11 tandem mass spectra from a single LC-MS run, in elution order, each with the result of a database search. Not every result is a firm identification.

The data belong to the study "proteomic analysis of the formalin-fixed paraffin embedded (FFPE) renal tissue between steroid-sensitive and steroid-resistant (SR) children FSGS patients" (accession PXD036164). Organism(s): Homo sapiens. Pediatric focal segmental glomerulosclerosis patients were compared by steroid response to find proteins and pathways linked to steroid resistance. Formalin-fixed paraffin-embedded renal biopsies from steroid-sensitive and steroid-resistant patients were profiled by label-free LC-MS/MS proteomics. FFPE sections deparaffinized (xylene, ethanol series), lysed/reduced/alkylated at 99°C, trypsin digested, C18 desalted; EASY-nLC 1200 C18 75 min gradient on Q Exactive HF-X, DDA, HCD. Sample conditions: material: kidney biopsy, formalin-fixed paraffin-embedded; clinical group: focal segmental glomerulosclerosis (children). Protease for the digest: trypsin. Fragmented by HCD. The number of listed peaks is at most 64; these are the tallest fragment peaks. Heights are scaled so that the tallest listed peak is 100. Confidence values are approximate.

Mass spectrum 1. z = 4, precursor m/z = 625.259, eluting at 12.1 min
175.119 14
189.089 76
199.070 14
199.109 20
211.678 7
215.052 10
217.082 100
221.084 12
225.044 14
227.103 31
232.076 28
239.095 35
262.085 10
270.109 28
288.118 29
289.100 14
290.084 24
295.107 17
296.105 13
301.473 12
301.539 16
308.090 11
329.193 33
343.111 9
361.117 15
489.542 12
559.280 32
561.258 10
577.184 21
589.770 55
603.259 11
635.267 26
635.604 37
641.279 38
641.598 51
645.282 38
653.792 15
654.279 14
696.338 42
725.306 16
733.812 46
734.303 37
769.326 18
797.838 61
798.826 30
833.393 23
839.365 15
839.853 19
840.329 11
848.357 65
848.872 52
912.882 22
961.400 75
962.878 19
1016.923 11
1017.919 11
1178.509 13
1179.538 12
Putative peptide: SEAC[+57.0215]EPETGAC[+57.0215]QGC[+57.0215]QHHTEGPR, probability 99%
Chemical formula: C96H148N34O39S3; Monoisotopic mass: 2496.9805 Da; Backbone bonds with an ion: 16 of 21; Termini: one end was not made by the enzyme
Marked peaks:
175.119 14 y1
189.089 76 a2
199.070 14 b2-H2O
199.109 20 EP-CO internal
211.678 7 ?
215.052 10 ?
217.082 100 b2
221.084 12 ?
225.044 14 ?
227.103 31 EP internal
232.076 28 AC[+57.0215] internal
239.095 35 ?
262.085 10 ?
270.109 28 b3-H2O
288.118 29 b3
289.100 14 ?
290.084 24 ?
295.107 17 ?
296.105 13 ?
301.473 12 ?
301.539 16 ?
308.090 11 ?
329.193 33 y3
343.111 9 ?
361.117 15 EAC[+57.0215] internal
489.542 12 y12^3
559.280 32 y5
561.258 10 y9^2
577.184 21 b5
589.770 55 y10^2
603.259 11 ?
635.267 26 ?
635.604 37 ?
641.279 38 y17^3
641.598 51 ?
645.282 38 y11-NH3^2
653.792 15 y11^2
654.279 14 ?
696.338 42 y6
725.306 16 ?
733.812 46 y12^2
734.303 37 ?
769.326 18 y13^2
797.838 61 y14^2
798.826 30 ?
833.393 23 y7
839.365 15 y15-H2O^2
839.853 19 y15-NH3^2
840.329 11 ?
848.357 65 y15^2
848.872 52 ?
912.882 22 y16^2
961.400 75 y17^2
962.878 19 ?
1016.923 11 y18-H2O^2
1017.919 11 ?
1178.509 13 y10
1179.538 12 ?

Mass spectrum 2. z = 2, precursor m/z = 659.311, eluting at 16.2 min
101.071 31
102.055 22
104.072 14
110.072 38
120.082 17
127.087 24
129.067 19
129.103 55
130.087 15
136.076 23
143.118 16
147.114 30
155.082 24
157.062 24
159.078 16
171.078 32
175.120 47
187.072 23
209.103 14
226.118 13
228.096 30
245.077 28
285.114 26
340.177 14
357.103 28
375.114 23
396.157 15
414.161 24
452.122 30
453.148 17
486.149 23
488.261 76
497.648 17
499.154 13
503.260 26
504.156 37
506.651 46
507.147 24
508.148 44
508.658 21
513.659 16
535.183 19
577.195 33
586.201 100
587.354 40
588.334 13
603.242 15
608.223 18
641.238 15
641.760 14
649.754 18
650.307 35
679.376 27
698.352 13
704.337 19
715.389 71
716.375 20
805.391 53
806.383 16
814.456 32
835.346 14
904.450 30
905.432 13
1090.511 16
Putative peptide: [+27.9949]-SGSDEVQVGQQR, probability 35%
Marked peaks:
101.071 31 imm. Q
102.055 22 imm. E
104.072 14 ?
110.072 38 ?
120.082 17 ?
127.087 24 ?
129.067 19 ?
129.103 55 ?
130.087 15 ?
136.076 23 ?
143.118 16 ?
147.114 30 ?
155.082 24 ?
157.062 24 ?
159.078 16 ?
171.078 32 ?
175.120 47 y1
187.072 23 ?
209.103 14 ?
226.118 13 ?
228.096 30 ?
245.077 28 ?
285.114 26 ?
340.177 14 ?
357.103 28 b4-H2O
375.114 23 b4
396.157 15 ?
414.161 24 ?
452.122 30 ?
453.148 17 ?
486.149 23 b5-H2O
488.261 76 y4
497.648 17 ?
499.154 13 ?
503.260 26 ?
504.156 37 b5
506.651 46 ?
507.147 24 ?
508.148 44 ?
508.658 21 ?
513.659 16 ?
535.183 19 ?
577.195 33 ?
586.201 100 ?
587.354 40 ?
588.334 13 ?
603.242 15 ?
608.223 18 ?
641.238 15 ?
641.760 14 ?
649.754 18 ?
650.307 35 precursor-H2O^2
679.376 27 ?
698.352 13 y6-NH3
704.337 19 ?
715.389 71 y6
716.375 20 ?
805.391 53 ?
806.383 16 ?
814.456 32 y7
835.346 14 ?
904.450 30 ?
905.432 13 ?
1090.511 16 ?

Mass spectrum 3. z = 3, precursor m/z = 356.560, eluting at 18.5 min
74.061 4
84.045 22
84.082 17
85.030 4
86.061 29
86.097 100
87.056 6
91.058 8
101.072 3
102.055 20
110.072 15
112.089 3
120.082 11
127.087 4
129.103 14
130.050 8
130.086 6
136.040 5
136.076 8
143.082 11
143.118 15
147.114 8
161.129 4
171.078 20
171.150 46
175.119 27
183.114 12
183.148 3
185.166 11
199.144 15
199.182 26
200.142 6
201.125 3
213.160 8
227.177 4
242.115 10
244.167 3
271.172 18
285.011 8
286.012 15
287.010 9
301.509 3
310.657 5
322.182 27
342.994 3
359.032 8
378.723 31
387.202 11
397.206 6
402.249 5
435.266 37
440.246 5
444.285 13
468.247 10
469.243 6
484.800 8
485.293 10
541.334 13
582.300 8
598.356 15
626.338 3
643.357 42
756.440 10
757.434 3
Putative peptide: VVLIGGK[+14.0157]PDR, probability 85%
Chemical formula: C48H86N14O13; Monoisotopic mass: 1066.6499 Da; Backbone bonds with an ion: 6 of 9
Marked peaks:
74.061 4 ?
84.045 22 ?
84.082 17 ?
85.030 4 ?
86.061 29 ?
86.097 100 imm. L/I
87.056 6 ?
91.058 8 ?
101.072 3 ?
102.055 20 ?
110.072 15 ?
112.089 3 imm. R-NH3
120.082 11 ?
127.087 4 ?
129.103 14 ?
130.050 8 ?
130.086 6 ?
136.040 5 ?
136.076 8 ?
143.082 11 ?
143.118 15 ?
147.114 8 ?
161.129 4 ?
171.078 20 ?
171.150 46 a2
175.119 27 y1
183.114 12 ?
183.148 3 ?
185.166 11 VL-CO internal
199.144 15 b2
199.182 26 LI-CO internal
200.142 6 GK[+14.0157] internal
201.125 3 ?
213.160 8 VL internal
227.177 4 LI internal
242.115 10 ?
244.167 3 ?
271.172 18 ?
285.011 8 ?
286.012 15 ?
287.010 9 ?
301.509 3 ?
310.657 5 ?
322.182 27 y6^2
342.994 3 ?
359.032 8 ?
378.723 31 y7^2
387.202 11 y3
397.206 6 ?
402.249 5 ?
435.266 37 y8^2
440.246 5 ?
444.285 13 ?
468.247 10 ?
469.243 6 ?
484.800 8 y9^2
485.293 10 ?
541.334 13 ?
582.300 8 ?
598.356 15 ?
626.338 3 y6-NH3
643.357 42 y6
756.440 10 y7
757.434 3 ?

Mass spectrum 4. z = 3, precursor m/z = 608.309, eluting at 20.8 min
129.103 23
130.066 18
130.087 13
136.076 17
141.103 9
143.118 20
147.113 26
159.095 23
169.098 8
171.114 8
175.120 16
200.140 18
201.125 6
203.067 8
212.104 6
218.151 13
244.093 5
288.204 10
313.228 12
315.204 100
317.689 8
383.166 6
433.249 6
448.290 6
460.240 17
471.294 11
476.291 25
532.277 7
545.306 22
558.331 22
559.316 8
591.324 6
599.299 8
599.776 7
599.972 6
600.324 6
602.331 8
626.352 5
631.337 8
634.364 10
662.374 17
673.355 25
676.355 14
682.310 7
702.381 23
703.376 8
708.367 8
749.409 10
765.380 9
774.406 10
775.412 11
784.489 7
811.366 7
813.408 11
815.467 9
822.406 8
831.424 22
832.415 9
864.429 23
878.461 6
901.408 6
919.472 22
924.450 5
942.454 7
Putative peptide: GK[+14.0157]LYWSDQGTDSGVPAK, probability 85%
Chemical formula: C81H123N21O27; Monoisotopic mass: 1821.8897 Da; Backbone bonds with an ion: 14 of 16
Marked peaks:
129.103 23 y1-H2O
130.066 18 ?
130.087 13 y1-NH3
136.076 17 imm. Y
141.103 9 PA-CO internal
143.118 20 ?
147.113 26 y1
159.095 23 imm. W
169.098 8 PA internal
171.114 8 ?
175.120 16 ?
200.140 18 b2
201.125 6 y2-NH3
203.067 8 SD internal
212.104 6 ?
218.151 13 y2
244.093 5 DQ internal
288.204 10 ?
313.228 12 b3
315.204 100 y3
317.689 8 ?
383.166 6 ?
433.249 6 ?
448.290 6 ?
460.240 17 ?
471.294 11 y5
476.291 25 b4
532.277 7 ?
545.306 22 ?
558.331 22 y6
559.316 8 ?
591.324 6 ?
599.299 8 ?
599.776 7 ?
599.972 6 ?
600.324 6 ?
602.331 8 ?
626.352 5 ?
631.337 8 ?
634.364 10 ?
662.374 17 b5
673.355 25 y7
676.355 14 ?
682.310 7 ?
702.381 23 ?
703.376 8 ?
708.367 8 ?
749.409 10 b6
765.380 9 ?
774.406 10 y8
775.412 11 ?
784.489 7 ?
811.366 7 ?
813.408 11 y9-H2O
815.467 9 ?
822.406 8 ?
831.424 22 y9
832.415 9 ?
864.429 23 b7
878.461 6 ?
901.408 6 ?
919.472 22 ?
924.450 5 ?
942.454 7 y10-NH3

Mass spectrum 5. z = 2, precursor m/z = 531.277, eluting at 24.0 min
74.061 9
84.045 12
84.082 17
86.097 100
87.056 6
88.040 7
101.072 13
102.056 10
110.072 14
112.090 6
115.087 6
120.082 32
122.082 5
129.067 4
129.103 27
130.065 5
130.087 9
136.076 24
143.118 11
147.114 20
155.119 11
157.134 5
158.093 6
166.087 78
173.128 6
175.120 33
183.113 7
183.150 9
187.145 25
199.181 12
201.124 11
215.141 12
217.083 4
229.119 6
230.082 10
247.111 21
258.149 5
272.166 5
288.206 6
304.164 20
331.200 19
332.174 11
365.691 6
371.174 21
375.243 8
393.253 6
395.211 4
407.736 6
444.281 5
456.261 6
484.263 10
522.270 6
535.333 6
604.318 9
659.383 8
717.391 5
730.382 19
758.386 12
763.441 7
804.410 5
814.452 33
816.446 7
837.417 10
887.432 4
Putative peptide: unassigned

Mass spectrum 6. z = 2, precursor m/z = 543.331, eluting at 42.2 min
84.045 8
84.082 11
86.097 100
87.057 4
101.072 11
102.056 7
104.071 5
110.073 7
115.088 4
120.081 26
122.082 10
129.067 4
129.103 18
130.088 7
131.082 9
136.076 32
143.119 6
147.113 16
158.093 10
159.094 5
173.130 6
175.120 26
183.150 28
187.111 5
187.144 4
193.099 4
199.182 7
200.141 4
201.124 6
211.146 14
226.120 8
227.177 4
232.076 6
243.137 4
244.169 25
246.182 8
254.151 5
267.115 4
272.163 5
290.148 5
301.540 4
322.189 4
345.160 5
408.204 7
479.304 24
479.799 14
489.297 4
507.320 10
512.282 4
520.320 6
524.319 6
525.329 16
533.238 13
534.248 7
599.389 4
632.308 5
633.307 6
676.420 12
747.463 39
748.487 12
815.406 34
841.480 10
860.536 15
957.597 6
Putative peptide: GAPLAK[+27.9949]VVFR, probability 90%
Chemical formula: C51H84N14O12; Monoisotopic mass: 1084.6393 Da; Backbone bonds with an ion: 7 of 9
Marked peaks:
84.045 8 ?
84.082 11 ?
86.097 100 imm. L/I
87.057 4 ?
101.072 11 a2
102.056 7 ?
104.071 5 ?
110.073 7 ?
115.088 4 ?
120.081 26 imm. F
122.082 10 ?
129.067 4 b2
129.103 18 ?
130.088 7 ?
131.082 9 ?
136.076 32 ?
143.119 6 ?
147.113 16 ?
158.093 10 y1-NH3
159.094 5 ?
173.130 6 ?
175.120 26 y1
183.150 28 ?
187.111 5 ?
187.144 4 ?
193.099 4 ?
199.182 7 ?
200.141 4 ?
201.124 6 ?
211.146 14 ?
226.120 8 b3
227.177 4 ?
232.076 6 ?
243.137 4 ?
244.169 25 ?
246.182 8 ?
254.151 5 ?
267.115 4 ?
272.163 5 ?
290.148 5 ?
301.540 4 ?
322.189 4 y2
345.160 5 ?
408.204 7 ?
479.304 24 y8^2
479.799 14 ?
489.297 4 ?
507.320 10 ?
512.282 4 ?
520.320 6 y4
524.319 6 ?
525.329 16 ?
533.238 13 ?
534.248 7 ?
599.389 4 ?
632.308 5 ?
633.307 6 ?
676.420 12 y5
747.463 39 y6
748.487 12 ?
815.406 34 ?
841.480 10 ?
860.536 15 y7
957.597 6 y8

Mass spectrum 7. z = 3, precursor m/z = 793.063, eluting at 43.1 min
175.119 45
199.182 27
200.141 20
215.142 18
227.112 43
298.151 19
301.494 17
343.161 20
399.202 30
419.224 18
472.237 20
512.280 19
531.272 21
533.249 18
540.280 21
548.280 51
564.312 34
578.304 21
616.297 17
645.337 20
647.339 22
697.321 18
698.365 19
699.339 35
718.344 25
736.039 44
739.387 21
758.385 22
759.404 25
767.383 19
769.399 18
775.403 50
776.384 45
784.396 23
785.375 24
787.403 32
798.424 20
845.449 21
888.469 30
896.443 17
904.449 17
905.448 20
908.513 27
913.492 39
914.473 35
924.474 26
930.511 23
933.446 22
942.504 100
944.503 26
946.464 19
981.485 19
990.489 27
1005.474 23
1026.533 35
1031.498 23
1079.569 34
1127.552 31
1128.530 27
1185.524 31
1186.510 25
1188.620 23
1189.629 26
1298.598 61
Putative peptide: GNPGSHFC[+57.0215]GGTLIHPSFVLTAAH, probability 90%
Chemical formula: C106H157N31O30S; Monoisotopic mass: 2376.1433 Da; Backbone bonds with an ion: 10 of 22; Termini: one end was not made by the enzyme
Marked peaks:
175.119 45 ?
199.182 27 ?
200.141 20 ?
215.142 18 ?
227.112 43 y2
298.151 19 y3
301.494 17 ?
343.161 20 ?
399.202 30 y4
419.224 18 ?
472.237 20 ?
512.280 19 y5
531.272 21 y10-H2O^2
533.249 18 ?
540.280 21 y10^2
548.280 51 ?
564.312 34 ?
578.304 21 ?
616.297 17 ?
645.337 20 ?
647.339 22 ?
697.321 18 ?
698.365 19 ?
699.339 35 ?
718.344 25 b14^2
736.039 44 y21^3
739.387 21 ?
758.385 22 ?
759.404 25 ?
767.383 19 ?
769.399 18 ?
775.403 50 ?
776.384 45 ?
784.396 23 ?
785.375 24 ?
787.403 32 ?
798.424 20 ?
845.449 21 y8
888.469 30 ?
896.443 17 ?
904.449 17 ?
905.448 20 y17-H2O^2
908.513 27 ?
913.492 39 ?
914.473 35 y17^2
924.474 26 ?
930.511 23 ?
933.446 22 b18^2
942.504 100 y9
944.503 26 ?
946.464 19 ?
981.485 19 b19-NH3^2
990.489 27 ?
1005.474 23 ?
1026.533 35 ?
1031.498 23 b20-H2O^2
1079.569 34 y10
1127.552 31 ?
1128.530 27 ?
1185.524 31 b12
1186.510 25 ?
1188.620 23 ?
1189.629 26 ?
1298.598 61 b13

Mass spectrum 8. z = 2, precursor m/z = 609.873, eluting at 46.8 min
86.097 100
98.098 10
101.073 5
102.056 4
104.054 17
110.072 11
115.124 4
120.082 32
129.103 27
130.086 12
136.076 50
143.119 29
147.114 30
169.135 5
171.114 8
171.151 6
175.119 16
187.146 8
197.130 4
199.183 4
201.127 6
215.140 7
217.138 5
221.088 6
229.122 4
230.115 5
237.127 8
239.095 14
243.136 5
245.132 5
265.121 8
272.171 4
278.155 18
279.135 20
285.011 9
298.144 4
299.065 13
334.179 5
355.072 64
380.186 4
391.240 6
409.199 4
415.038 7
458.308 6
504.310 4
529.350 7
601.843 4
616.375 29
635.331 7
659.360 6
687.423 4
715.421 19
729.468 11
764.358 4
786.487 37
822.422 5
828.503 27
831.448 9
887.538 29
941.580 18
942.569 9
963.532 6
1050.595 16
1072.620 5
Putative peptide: K[+14.0157]LSSWVLLMK, probability 90%
Chemical formula: C58H99N13O13S; Monoisotopic mass: 1217.7206 Da; Backbone bonds with an ion: 5 of 9
Marked peaks:
86.097 100 imm. L/I
98.098 10 ?
101.073 5 ?
102.056 4 ?
104.054 17 imm. M
110.072 11 ?
115.124 4 a1
120.082 32 ?
129.103 27 y1-H2O
130.086 12 y1-NH3
136.076 50 ?
143.119 29 ?
147.114 30 y1
169.135 5 ?
171.114 8 ?
171.151 6 ?
175.119 16 ?
187.146 8 ?
197.130 4 ?
199.183 4 ?
201.127 6 ?
215.140 7 ?
217.138 5 ?
221.088 6 ?
229.122 4 ?
230.115 5 ?
237.127 8 ?
239.095 14 ?
243.136 5 ?
245.132 5 ?
265.121 8 ?
272.171 4 ?
278.155 18 y2
279.135 20 ?
285.011 9 ?
298.144 4 ?
299.065 13 ?
334.179 5 ?
355.072 64 ?
380.186 4 ?
391.240 6 y3
409.199 4 ?
415.038 7 ?
458.308 6 ?
504.310 4 ?
529.350 7 ?
601.843 4 ?
616.375 29 ?
635.331 7 ?
659.360 6 ?
687.423 4 a6
715.421 19 b6
729.468 11 ?
764.358 4 ?
786.487 37 ?
822.422 5 ?
828.503 27 b7
831.448 9 ?
887.538 29 ?
941.580 18 b8
942.569 9 ?
963.532 6 y8
1050.595 16 ?
1072.620 5 b9

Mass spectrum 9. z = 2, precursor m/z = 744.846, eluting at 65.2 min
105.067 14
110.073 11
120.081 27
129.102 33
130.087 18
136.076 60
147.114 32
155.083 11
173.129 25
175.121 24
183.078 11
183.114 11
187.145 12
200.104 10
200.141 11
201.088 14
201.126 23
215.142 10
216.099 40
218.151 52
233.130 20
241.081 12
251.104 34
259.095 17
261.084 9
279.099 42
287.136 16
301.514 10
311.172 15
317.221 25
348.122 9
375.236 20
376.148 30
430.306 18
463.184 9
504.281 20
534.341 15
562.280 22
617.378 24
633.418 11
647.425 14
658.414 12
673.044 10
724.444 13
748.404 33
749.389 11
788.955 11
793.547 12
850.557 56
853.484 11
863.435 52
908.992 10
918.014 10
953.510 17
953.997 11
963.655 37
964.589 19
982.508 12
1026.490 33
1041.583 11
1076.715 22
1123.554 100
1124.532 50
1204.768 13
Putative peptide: [+27.9949]-SYSPYDMLESIR, probability 70%; alternatively S[+27.9949]YSPYDMLESIR, probability 10%
Marked peaks, taking the likeliest candidate:
105.067 14 ?
110.073 11 ?
120.081 27 ?
129.102 33 ?
130.087 18 ?
136.076 60 imm. Y
147.114 32 ?
155.083 11 ?
173.129 25 ?
175.121 24 y1
183.078 11 ?
183.114 11 ?
187.145 12 ?
200.104 10 ?
200.141 11 ?
201.088 14 ?
201.126 23 ?
215.142 10 ?
216.099 40 ?
218.151 52 ?
233.130 20 ?
241.081 12 ?
251.104 34 a2
259.095 17 ?
261.084 9 b2-H2O
279.099 42 b2
287.136 16 ?
301.514 10 ?
311.172 15 ?
317.221 25 ?
348.122 9 b3-H2O
375.236 20 y3
376.148 30 ?
430.306 18 ?
463.184 9 b4
504.281 20 y4
534.341 15 ?
562.280 22 y9^2
617.378 24 ?
633.418 11 ?
647.425 14 ?
658.414 12 ?
673.044 10 ?
724.444 13 ?
748.404 33 y6
749.389 11 ?
788.955 11 ?
793.547 12 ?
850.557 56 ?
853.484 11 ?
863.435 52 y7
908.992 10 ?
918.014 10 ?
953.510 17 ?
953.997 11 ?
963.655 37 ?
964.589 19 ?
982.508 12 ?
1026.490 33 y8
1041.583 11 ?
1076.715 22 ?
1123.554 100 y9
1124.532 50 ?
1204.768 13 ?

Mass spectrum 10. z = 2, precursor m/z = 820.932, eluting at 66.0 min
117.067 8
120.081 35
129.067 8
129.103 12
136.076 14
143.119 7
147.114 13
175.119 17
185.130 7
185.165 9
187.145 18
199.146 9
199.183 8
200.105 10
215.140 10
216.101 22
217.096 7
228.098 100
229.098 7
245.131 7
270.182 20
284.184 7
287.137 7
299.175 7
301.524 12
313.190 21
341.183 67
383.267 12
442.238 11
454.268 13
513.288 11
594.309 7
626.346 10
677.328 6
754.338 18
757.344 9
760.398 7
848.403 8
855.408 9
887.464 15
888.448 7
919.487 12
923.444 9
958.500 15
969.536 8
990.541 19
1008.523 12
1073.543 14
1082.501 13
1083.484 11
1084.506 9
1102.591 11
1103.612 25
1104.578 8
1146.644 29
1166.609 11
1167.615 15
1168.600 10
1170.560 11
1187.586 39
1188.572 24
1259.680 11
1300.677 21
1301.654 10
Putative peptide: [+27.9949]-AQIINDAFNLASAHK, probability 85%
Chemical formula: C72H113N21O23; Monoisotopic mass: 1639.8318 Da; Backbone bonds with an ion: 8 of 14
Marked peaks:
117.067 8 ?
120.081 35 imm. F
129.067 8 ?
129.103 12 y1-H2O
136.076 14 ?
143.119 7 ?
147.114 13 y1
175.119 17 ?
185.130 7 LA internal
185.165 9 ?
187.145 18 ?
199.146 9 ?
199.183 8 ?
200.105 10 a2
215.140 10 ?
216.101 22 ?
217.096 7 ?
228.098 100 b2
229.098 7 ?
245.131 7 ?
270.182 20 ?
284.184 7 ?
287.137 7 ?
299.175 7 NLA internal
301.524 12 ?
313.190 21 a3
341.183 67 b3
383.267 12 ?
442.238 11 y4
454.268 13 b4
513.288 11 ?
594.309 7 ?
626.346 10 ?
677.328 6 ?
754.338 18 ?
757.344 9 ?
760.398 7 ?
848.403 8 ?
855.408 9 ?
887.464 15 y8
888.448 7 ?
919.487 12 ?
923.444 9 ?
958.500 15 y9
969.536 8 ?
990.541 19 ?
1008.523 12 ?
1073.543 14 y10
1082.501 13 ?
1083.484 11 ?
1084.506 9 ?
1102.591 11 ?
1103.612 25 ?
1104.578 8 ?
1146.644 29 ?
1166.609 11 ?
1167.615 15 ?
1168.600 10 ?
1170.560 11 y11-NH3
1187.586 39 y11
1188.572 24 ?
1259.680 11 ?
1300.677 21 y12
1301.654 10 ?

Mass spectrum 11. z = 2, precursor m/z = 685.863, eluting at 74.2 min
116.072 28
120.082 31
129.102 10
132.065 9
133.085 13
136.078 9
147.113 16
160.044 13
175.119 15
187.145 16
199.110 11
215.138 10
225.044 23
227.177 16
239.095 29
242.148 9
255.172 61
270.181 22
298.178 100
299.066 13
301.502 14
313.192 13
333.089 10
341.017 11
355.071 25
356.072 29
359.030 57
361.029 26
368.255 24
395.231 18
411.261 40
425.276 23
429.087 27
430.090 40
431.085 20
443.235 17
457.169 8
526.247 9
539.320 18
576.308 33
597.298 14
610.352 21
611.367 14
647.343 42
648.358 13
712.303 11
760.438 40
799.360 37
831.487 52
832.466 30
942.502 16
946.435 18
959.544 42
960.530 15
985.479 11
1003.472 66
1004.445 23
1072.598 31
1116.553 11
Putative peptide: [+27.9949]-LLLGFSDAMTFK, probability 45%; alternatively [+27.9949]-ILLGFSDAMTFK, probability 45%
Marked peaks, taking the likeliest candidate:
116.072 28 ?
120.082 31 imm. F
129.102 10 y1-H2O
132.065 9 ?
133.085 13 ?
136.078 9 ?
147.113 16 y1
160.044 13 ?
175.119 15 ?
187.145 16 ?
199.110 11 ?
215.138 10 ?
225.044 23 ?
227.177 16 a2
239.095 29 ?
242.148 9 ?
255.172 61 b2
270.181 22 ?
298.178 100 ?
299.066 13 ?
301.502 14 ?
313.192 13 ?
333.089 10 ?
341.017 11 ?
355.071 25 ?
356.072 29 ?
359.030 57 ?
361.029 26 ?
368.255 24 b3
395.231 18 y3
411.261 40 ?
425.276 23 b4
429.087 27 ?
430.090 40 ?
431.085 20 ?
443.235 17 ?
457.169 8 ?
526.247 9 ?
539.320 18 ?
576.308 33 ?
597.298 14 y5
610.352 21 ?
611.367 14 ?
647.343 42 ?
648.358 13 ?
712.303 11 ?
760.438 40 ?
799.360 37 y7
831.487 52 ?
832.466 30 ?
942.502 16 ?
946.435 18 y8
959.544 42 ?
960.530 15 ?
985.479 11 ?
1003.472 66 y9
1004.445 23 ?
1072.598 31 ?
1116.553 11 y10